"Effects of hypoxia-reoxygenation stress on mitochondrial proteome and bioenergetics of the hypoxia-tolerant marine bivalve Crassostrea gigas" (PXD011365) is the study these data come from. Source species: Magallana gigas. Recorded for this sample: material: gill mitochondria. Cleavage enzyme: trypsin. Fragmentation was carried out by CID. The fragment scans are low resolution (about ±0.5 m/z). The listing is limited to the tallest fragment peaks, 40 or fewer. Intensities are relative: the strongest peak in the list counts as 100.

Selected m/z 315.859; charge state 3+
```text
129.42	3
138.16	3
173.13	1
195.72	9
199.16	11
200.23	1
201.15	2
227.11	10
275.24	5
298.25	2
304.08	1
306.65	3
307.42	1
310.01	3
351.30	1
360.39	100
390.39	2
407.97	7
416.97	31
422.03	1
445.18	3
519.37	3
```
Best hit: LLSLEDKK, 0.99
Modified residues: none
Elemental formula: C42H76N10O14
Monoisotopic mass: 944.5542 Da
Cleavages seen: 5 of 7
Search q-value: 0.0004
Ions assigned: 138.16 y2++, 195.72 y3++, 199.16 a2, 227.11 b2, 275.24 y2, 310.01 p-H2O+++, 360.39 y6++, 407.97 y7-H2O++, 416.97 y7++, 519.37 y4